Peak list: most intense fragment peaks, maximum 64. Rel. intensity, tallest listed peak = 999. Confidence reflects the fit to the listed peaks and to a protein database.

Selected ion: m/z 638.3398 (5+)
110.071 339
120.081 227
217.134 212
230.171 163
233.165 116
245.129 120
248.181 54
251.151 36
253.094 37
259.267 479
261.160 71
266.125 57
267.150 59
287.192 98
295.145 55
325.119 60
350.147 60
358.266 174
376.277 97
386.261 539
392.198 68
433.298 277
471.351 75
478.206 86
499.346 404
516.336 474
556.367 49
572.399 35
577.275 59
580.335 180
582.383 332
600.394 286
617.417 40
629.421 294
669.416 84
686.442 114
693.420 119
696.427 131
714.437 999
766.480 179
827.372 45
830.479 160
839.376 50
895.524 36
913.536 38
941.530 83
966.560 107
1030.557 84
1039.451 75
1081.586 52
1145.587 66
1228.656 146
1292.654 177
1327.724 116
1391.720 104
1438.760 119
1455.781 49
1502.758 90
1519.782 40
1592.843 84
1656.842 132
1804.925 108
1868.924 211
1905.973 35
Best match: [+229.1629]-GVITNPFFLTPDHQVFDAEHLM[+15.9949]GK[+229.1629] (prob. 0.99)
Mods: a TMT 6/10/11-plex tag on the N-terminus, oxidation on M22 and a TMT 6/10/11-plex tag on K24
Molecular formula: C141[13C]8H225N33[15N]2O40S
Explained intensity: 89%
Bonds covered: 17 of 23
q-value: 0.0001
From protein: Inosine-5'-monophosphate dehydrogenase (guaB, P21879)
Location: 94-117
Observed mass: 3186.663 Da
Order taken from the database: P6-T10, P11-D12, A18-E19
Identified fragments:
714.437,b5
386.261,b2
516.336,y3-CH4SO
499.346,b3
110.071,immonium H
582.383,b4-H2O
629.421,y4-CH4SO
600.394,b4
433.298,y2
120.081,immonium F
217.134,internal-PF-CO
1868.924,y14
580.335,y3
766.480,y5-CH4SO
1292.654,y9
358.266,a2
230.171,tag ion
830.479,y5
1228.656,y9-CH4SO
1656.842,y12
696.427,b5-H2O
245.129,internal-PF
693.420,y4
1327.724,y10-CH4SO
233.165,internal-FL-CO
686.442,a5
1804.925,y14-CH4SO
966.560,y7-CH4SO
1391.720,y10
287.192,b1
376.277,y1
1502.758,y11-NH3
478.206,internal-PDHQ
1030.557,y7
1592.843,y12-CH4SO
941.530,b7-NH3
471.351,a3
261.160,internal-FL
392.198,internal-PFF
1145.587,y8
350.147,internal-PDH
577.275,internal-PDHQV
267.150,internal-FF-CO
266.125,internal-HQ
295.145,internal-FF
1081.586,y8-CH4SO
1455.781,y11-CH4SO
1519.782,y11
253.094,internal-DH
251.151,internal-HL
895.524,y6-CH4SO
1905.973,y15-CH4SO
572.399,a4

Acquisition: The sample under study is from Bacillus subtilis PY79. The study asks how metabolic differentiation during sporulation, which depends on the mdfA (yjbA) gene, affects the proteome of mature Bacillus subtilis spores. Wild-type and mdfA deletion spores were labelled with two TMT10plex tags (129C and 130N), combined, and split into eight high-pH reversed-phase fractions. Sample details: strain: PY79; material: mature spores; extract: high pH reversed-phase peptide fraction; fraction: 6. Proteolytic enzyme: trypsin. Measurements were performed with Orbitrap Fusion as the instrument.